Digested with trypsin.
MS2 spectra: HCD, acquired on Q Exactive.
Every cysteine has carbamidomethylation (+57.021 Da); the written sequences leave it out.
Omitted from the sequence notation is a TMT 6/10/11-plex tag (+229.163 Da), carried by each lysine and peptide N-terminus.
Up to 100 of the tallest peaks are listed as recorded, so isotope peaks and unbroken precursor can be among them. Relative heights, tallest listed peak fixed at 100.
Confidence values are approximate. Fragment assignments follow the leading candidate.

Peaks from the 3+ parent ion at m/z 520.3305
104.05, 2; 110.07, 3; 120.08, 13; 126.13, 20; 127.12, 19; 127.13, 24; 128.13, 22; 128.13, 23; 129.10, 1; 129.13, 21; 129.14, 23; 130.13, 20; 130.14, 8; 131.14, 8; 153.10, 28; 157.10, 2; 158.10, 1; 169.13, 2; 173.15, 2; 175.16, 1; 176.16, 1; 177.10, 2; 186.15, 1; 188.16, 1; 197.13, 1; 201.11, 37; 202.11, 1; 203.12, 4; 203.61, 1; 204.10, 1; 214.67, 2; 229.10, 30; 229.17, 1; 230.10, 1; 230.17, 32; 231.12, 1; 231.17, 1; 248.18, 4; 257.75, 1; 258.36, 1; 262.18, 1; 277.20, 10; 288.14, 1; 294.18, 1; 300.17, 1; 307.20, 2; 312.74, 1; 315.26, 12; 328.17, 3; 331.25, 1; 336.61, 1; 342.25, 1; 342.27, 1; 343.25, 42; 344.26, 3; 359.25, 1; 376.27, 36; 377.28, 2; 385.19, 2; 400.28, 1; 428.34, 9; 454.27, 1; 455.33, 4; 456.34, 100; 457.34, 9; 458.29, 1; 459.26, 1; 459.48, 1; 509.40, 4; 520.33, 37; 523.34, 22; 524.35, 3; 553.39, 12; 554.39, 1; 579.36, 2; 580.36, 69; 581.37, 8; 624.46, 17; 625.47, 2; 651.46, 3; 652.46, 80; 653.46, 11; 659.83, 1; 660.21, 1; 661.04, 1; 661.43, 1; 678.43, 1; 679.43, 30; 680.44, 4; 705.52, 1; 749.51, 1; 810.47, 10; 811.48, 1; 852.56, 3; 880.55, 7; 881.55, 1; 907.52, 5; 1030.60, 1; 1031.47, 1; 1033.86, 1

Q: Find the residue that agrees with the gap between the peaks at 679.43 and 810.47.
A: The match is methionine (M): gap 131.04, residue mass 131.04.

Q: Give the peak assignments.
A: y1 = 376.27 | y2 = 523.34 | y2 2+ = 262.18 | y3 = 580.36 | y4 = 679.43 | y5 = 810.47 | y6 = 907.52 | y6 2+ = 454.27 | b1 = 343.25 | b2 = 456.34 | b3 = 553.39 | b4 = 652.46 | b5 = 749.51 | b6 = 880.55 | y1-NH3 = 359.25 | a1 = 315.26 | a2 = 428.34 | a4 = 624.46 | a6 = 852.56 | precursor 3+ = 520.33 | int VG-CO = 129.10 | int VG = 157.10 | int PV-CO = 169.13 | int PV = 197.13 | int PM-CO = 201.11 | int MV-CO = 203.12 | int PM = 229.10 | int MV = 231.12 | int MVG = 288.14 | int PVP = 294.18 | int VPM = 328.17 | int PMVG = 385.19 | imm M = 104.05 | imm F = 120.08 | tag ion = 230.17 | reporter ion = 126.13 | reporter ion = 127.12 | reporter ion = 127.13 | reporter ion = 128.13 | reporter ion = 128.13 | reporter ion = 129.13 | reporter ion = 129.14 | reporter ion = 130.13 | reporter ion = 130.14 | reporter ion = 131.14 | int PM-CO M+1 = 202.11 | int PM M+1 = 230.10 | tag ion M+1 = 231.17 | b1 M+1 = 344.26 | y1 M+1 = 377.28 | b2 M+1 = 457.34 | y2 M+1 = 524.35 | b3 M+1 = 554.39 | y3 M+1 = 581.37 | a4 M+1 = 625.47 | b4 M+1 = 653.46 | y4 M+1 = 680.44 | y5 M+1 = 811.48 | b6 M+1 = 881.55

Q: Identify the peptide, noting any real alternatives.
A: LIPVPMVGFK [secure]